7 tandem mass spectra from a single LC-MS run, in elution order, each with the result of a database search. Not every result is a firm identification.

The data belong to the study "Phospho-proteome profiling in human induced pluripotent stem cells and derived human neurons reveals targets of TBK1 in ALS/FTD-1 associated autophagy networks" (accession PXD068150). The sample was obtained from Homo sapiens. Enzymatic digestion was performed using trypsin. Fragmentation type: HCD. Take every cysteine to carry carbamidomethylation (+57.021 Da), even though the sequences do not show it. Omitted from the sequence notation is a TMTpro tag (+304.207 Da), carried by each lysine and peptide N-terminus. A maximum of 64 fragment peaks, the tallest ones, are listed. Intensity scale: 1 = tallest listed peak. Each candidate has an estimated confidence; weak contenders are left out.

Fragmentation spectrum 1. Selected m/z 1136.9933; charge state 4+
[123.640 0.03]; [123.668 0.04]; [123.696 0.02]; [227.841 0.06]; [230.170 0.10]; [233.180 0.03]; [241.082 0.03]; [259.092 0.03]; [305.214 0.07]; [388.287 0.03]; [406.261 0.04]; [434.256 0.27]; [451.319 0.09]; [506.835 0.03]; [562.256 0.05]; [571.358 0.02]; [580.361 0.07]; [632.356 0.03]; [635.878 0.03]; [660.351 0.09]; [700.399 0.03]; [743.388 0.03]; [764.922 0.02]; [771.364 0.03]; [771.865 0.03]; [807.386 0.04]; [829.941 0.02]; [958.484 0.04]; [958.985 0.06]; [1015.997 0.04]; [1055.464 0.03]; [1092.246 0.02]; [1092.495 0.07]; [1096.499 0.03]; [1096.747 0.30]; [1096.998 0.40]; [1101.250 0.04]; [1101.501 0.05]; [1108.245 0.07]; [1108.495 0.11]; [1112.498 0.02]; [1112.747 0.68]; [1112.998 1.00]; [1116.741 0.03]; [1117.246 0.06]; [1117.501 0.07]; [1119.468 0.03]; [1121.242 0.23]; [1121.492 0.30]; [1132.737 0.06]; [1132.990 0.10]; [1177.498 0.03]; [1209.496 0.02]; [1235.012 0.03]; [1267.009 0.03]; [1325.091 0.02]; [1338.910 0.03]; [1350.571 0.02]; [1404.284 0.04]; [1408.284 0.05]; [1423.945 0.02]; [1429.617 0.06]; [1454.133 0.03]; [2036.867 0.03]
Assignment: EPEM(+15.99)PGPREES(+79.97)EEEEDEDDEEEEEEEKEK
Certainty: 99%
Formula: C164[13C]21H286N37[15N]6O84PS
Theoretical neutral mass: 4543.9415 Da
Organism: Homo sapiens
Order taken from the database: P2-E3, P5-D18
Annotated peaks: 305.214 -> cleaved tag; 406.261 -> a1; 434.256 -> b1; 451.319 -> y1; 506.835 -> y3(2+); 571.358 -> y4(2+); 580.361 -> y2; 632.356 -> a3; 635.878 -> y5(2+); 660.351 -> b3; 700.399 -> y6(2+); 743.388 -> b4-CH4SO; 764.922 -> y7(2+); 771.364 -> b11-H3PO4(2+); 771.865 -> b11-H3PO4(2+) 13C; 807.386 -> b4; 958.484 -> y10(2+); 958.985 -> y10(2+) 13C; 1015.997 -> y11(2+); 1112.498 -> p-H3PO4(4+); 1132.737 -> p-NH3(4+); 1132.990 -> p-NH3(4+) 13C

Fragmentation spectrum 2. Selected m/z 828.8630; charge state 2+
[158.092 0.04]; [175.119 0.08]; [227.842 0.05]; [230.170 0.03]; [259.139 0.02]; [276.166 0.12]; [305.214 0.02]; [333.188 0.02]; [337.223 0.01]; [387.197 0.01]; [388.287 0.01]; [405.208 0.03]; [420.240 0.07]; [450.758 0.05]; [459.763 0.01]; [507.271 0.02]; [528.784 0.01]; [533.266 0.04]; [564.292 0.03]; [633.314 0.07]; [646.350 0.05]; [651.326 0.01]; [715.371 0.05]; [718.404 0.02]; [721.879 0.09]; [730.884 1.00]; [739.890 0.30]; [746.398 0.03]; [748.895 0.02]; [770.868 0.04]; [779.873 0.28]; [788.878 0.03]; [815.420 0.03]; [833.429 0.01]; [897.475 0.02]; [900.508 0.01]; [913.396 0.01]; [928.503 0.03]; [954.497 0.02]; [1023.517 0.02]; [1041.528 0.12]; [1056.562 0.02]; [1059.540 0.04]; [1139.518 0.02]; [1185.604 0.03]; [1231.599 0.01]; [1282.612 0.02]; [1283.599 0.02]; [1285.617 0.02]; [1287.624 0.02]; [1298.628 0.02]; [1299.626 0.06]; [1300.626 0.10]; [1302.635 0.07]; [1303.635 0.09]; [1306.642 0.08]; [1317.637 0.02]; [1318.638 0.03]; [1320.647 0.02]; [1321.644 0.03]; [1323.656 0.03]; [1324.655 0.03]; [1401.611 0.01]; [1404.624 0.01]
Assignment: DSGS(+79.97)IS(+79.97)LQETR
Certainty: 99%
Formula: C55[13C]7H108N16[15N]2O30P2
Theoretical neutral mass: 1655.7130 Da
Organism: Homo sapiens
Order taken from the database: S4-S6
Annotated peaks: 158.092 -> y1-NH3; 175.119 -> y1; 259.139 -> y2-NH3; 276.166 -> y2; 305.214 -> cleaved tag; 387.197 -> y3-H2O; 405.208 -> y3; 420.240 -> b1; 507.271 -> b2; 533.266 -> y4; 564.292 -> b3; 633.314 -> b4-H3PO4; 646.350 -> y5; 715.371 -> y6-H3PO4; 746.398 -> b5-H3PO4; 779.873 -> p-H3PO4(2+); 913.396 -> b6-H3PO4

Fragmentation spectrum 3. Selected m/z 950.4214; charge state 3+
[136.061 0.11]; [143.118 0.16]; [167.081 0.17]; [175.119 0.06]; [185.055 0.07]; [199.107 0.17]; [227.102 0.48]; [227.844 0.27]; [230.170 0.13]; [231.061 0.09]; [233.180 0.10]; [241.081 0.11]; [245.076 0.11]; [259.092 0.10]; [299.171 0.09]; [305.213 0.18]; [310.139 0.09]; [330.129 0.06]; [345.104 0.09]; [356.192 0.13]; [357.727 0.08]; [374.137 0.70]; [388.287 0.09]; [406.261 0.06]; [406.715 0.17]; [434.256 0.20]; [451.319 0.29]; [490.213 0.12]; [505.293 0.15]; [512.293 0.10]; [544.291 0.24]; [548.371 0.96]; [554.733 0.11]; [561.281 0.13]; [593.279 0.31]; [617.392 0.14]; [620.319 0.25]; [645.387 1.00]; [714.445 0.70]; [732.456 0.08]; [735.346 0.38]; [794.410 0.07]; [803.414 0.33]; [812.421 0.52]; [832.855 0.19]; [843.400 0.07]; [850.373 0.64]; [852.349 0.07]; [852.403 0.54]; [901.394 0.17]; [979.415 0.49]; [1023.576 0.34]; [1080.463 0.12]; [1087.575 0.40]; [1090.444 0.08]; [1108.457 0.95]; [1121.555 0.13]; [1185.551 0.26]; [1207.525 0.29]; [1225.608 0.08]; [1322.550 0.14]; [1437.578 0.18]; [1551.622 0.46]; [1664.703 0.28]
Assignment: EADDDEEVDDNIPEM(+15.99)PS(+79.97)PK
Certainty: 99%
Formula: C103[13C]14H184N23[15N]4O50PS
Theoretical neutral mass: 2848.2495 Da
Organism: Homo sapiens
Order taken from the database: P13-M15, P16-S17
Annotated peaks: 199.107 -> internal PE-CO; 227.102 -> internal PE; 231.061 -> internal DD; 241.081 -> internal EE-H2O; 245.076 -> internal DE; 259.092 -> internal EE; 305.213 -> cleaved tag; 330.129 -> internal VDD; 345.104 -> internal DDN; 357.727 -> y4-H3PO4(2+); 374.137 -> internal PEM(+15.99); 406.261 -> a1; 406.715 -> y4(2+); 434.256 -> b1; 451.319 -> y1; 505.293 -> b2; 544.291 -> y7-H3PO4(2+); 548.371 -> y2; 561.281 -> y7-CH4SO(2+); 593.279 -> y7(2+); 617.392 -> y3-H3PO4; 620.319 -> b3; 714.445 -> y4-H3PO4; 735.346 -> b4; 794.410 -> y4-H2O; 812.421 -> y4; 850.373 -> b5; 979.415 -> b6; 1080.463 -> a7; 1087.575 -> y7-H3PO4; 1090.444 -> b7-H2O; 1108.457 -> b7; 1121.555 -> y7-CH4SO; 1185.551 -> y7; 1207.525 -> b8; 1322.550 -> b9; 1437.578 -> b10; 1551.622 -> b11; 1664.703 -> b12

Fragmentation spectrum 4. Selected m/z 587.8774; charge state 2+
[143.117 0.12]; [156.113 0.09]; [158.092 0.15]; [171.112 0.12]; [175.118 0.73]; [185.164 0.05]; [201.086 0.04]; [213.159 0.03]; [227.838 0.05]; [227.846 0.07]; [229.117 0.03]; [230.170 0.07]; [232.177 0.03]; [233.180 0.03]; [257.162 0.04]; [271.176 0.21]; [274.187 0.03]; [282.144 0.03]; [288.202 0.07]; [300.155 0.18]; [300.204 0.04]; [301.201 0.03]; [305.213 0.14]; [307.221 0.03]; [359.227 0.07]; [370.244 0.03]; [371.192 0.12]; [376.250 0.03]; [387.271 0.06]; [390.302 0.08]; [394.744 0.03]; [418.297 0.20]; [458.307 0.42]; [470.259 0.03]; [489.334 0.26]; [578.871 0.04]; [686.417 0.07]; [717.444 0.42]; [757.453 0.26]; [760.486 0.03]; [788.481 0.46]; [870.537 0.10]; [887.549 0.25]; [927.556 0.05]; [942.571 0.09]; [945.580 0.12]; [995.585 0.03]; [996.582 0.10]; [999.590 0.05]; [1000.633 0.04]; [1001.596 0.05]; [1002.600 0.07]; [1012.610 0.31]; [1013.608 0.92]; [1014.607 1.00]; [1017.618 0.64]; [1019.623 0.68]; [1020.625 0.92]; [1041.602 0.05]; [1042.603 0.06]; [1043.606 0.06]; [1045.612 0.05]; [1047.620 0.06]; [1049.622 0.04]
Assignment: LAVEAVLR
Certainty: 85%
Formula: C47[13C]7H96N12[15N]2O14
Theoretical neutral mass: 1173.7406 Da
Organism: Homo sapiens
Order taken from the database: V3-E4
Annotated peaks: 158.092 -> y1-NH3; 175.118 -> y1; 271.176 -> y2-NH3; 282.144 -> internal AVE-H2O; 288.202 -> y2; 300.155 -> internal AVE; 305.213 -> cleaved tag; 370.244 -> y3-NH3; 371.192 -> internal AVEA; 387.271 -> y3; 390.302 -> a1; 418.297 -> b1; 458.307 -> y4; 489.334 -> b2; 578.871 -> p-H2O(2+); 686.417 -> y6; 717.444 -> b4; 757.453 -> y7; 760.486 -> a5; 788.481 -> b5; 887.549 -> b6; 1000.633 -> b7

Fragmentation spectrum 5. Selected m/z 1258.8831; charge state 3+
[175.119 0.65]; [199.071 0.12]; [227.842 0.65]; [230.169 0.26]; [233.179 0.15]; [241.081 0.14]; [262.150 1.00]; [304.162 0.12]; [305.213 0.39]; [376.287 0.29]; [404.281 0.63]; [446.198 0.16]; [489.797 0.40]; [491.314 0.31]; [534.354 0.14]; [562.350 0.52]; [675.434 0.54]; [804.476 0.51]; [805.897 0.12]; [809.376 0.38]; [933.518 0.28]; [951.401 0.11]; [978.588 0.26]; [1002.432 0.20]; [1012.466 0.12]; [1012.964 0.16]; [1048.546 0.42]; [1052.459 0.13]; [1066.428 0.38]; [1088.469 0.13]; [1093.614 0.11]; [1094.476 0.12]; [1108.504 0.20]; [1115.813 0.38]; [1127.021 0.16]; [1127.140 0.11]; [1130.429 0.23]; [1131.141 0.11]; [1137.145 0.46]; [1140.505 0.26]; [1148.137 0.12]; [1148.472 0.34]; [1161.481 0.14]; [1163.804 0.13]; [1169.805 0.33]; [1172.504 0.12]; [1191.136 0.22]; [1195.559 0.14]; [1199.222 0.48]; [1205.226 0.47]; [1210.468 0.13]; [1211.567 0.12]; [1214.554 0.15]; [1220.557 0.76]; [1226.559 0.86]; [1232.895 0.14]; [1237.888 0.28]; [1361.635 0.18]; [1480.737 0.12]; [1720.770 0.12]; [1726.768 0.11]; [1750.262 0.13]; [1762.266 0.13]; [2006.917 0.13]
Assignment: VSALEEDM(+15.99)DDVES(+79.97)SEEEEEEDEKLER
Certainty: 50%
Other possibilities: VSALEEDM(+15.99)DDVESS(+79.97)EEEEEEDEKLER (confidence 50%)
Organism: Homo sapiens
Annotated peaks (first sequence): 175.119 -> y1; 304.162 -> y2; 305.213 -> cleaved tag; 376.287 -> a1; 404.281 -> b1; 489.797 -> y5(2+); 491.314 -> b2; 534.354 -> a3; 562.350 -> b3; 675.434 -> b4; 804.476 -> b5; 933.518 -> b6; 978.588 -> y5; 1012.466 -> y14-H3PO4(2+); 1012.964 -> y14-H3PO4(2+) 13C; 1048.546 -> b7; 1093.614 -> y6; 1361.635 -> b10-CH4SO; 1480.737 -> y9

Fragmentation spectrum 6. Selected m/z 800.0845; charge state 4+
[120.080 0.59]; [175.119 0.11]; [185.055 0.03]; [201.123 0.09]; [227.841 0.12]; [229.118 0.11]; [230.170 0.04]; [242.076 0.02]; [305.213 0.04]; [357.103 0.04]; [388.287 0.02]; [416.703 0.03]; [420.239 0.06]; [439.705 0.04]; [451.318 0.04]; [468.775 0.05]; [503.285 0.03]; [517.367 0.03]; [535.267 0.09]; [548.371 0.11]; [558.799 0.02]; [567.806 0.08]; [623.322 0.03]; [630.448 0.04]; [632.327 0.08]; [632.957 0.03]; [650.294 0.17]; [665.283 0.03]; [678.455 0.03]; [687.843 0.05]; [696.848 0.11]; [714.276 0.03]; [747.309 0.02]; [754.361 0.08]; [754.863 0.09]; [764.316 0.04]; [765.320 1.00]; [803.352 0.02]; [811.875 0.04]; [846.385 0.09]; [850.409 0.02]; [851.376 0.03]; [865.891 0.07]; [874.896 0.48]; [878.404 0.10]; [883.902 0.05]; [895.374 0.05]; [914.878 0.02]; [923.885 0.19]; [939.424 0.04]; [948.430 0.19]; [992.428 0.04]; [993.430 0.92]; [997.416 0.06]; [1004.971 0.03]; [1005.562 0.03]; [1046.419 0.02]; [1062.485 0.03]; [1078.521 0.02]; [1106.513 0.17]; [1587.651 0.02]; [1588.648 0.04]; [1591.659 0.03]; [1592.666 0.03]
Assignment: DDDDIDLFGS(+79.97)DDEEES(+79.97)EEAKR
Certainty: 99%
Formula: C113[13C]14H197N27[15N]4O60P2
Theoretical neutral mass: 3196.3143 Da
Organism: Homo sapiens
Order taken from the database: F8-D11, D12-S16, A19-K20
Annotated peaks: 120.080 -> imm. F; 175.119 -> y1; 201.123 -> internal DI-CO; 229.118 -> internal DI; 305.213 -> cleaved tag; 420.239 -> b1; 468.775 -> y5(2+); 503.285 -> y6-H3PO4(2+); 535.267 -> b2; 567.806 -> y7-H3PO4(2+); 632.327 -> y8-H3PO4(2+); 650.294 -> b3; 678.455 -> y3; 696.848 -> y9-H3PO4(2+); 747.309 -> b4-H2O; 754.361 -> y10-H3PO4(2+); 754.863 -> y10-H3PO4(2+) 13C; 765.320 -> b4; 803.352 -> y10(2+); 811.875 -> y11-H3PO4(2+); 850.409 -> a5; 878.404 -> b5; 895.374 -> y12-H3PO4(2+); 923.885 -> y13-H3PO4(2+); 993.430 -> b6; 997.416 -> y14-H3PO4(2+); 1005.562 -> y6-H3PO4; 1078.521 -> a7; 1106.513 -> b7

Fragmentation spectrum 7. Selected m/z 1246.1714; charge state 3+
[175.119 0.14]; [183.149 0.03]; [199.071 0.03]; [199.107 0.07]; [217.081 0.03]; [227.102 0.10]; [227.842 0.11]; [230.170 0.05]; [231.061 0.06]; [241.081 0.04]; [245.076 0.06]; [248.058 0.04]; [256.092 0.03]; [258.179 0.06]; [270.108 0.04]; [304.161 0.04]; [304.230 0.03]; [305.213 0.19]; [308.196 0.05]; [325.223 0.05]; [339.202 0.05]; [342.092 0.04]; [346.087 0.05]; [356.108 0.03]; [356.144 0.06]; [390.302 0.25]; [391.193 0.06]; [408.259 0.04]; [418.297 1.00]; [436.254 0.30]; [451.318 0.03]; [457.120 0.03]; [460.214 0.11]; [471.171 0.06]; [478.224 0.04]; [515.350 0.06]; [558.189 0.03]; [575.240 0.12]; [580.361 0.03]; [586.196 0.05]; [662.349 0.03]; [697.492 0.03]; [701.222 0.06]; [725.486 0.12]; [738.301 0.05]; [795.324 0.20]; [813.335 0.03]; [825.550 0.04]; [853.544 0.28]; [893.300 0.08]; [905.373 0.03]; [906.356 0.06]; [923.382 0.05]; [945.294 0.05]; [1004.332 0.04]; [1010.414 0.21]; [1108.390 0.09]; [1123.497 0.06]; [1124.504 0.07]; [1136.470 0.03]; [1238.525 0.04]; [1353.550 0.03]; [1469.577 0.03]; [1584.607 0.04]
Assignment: LPPLQPEEDDDEDEEDDDDLSQGYDS(+79.97)SER
Certainty: 95%
Other possibilities: LPPLQPEEDDDEDEEDDDDLSQGYDSS(+79.97)ER (confidence 5%)
Formula: C143[13C]7H224N35[15N]2O72P
Theoretical neutral mass: 3735.4917 Da
Organism: Homo sapiens
Order taken from the database: P3-L4, P6-L20, S21-Q22, G23-D25
Annotated peaks (first sequence): 175.119 -> y1; 199.071 -> internal SE-H2O; 199.107 -> internal PE-CO; 217.081 -> internal SE; 227.102 -> internal PE; 231.061 -> internal DD; 245.076 -> internal ED; 304.161 -> y2; 305.213 -> cleaved tag; 308.196 -> internal PPL; 339.202 -> internal PLQ; 346.087 -> internal DDD; 356.144 -> internal PEE; 390.302 -> a1; 391.193 -> y3; 418.297 -> b1; 436.254 -> internal PPLQ; 460.214 -> y4-H3PO4; 471.171 -> internal PEED; 515.350 -> b2; 558.189 -> y4; 575.240 -> y5-H3PO4; 586.196 -> internal PEEDD; 662.349 -> internal PPLQPE; 697.492 -> a4; 701.222 -> internal PEEDDD; 725.486 -> b4; 738.301 -> y6-H3PO4; 795.324 -> y7-H3PO4; 825.550 -> a5; 853.544 -> b5; 893.300 -> y7; 923.382 -> y8-H3PO4; 1004.332 -> y8-NH3; 1010.414 -> y9-H3PO4; 1108.390 -> y9; 1123.497 -> y10-H3PO4; 1124.504 -> y10-H3PO4 13C; 1238.525 -> y11-H3PO4; 1353.550 -> y12-H3PO4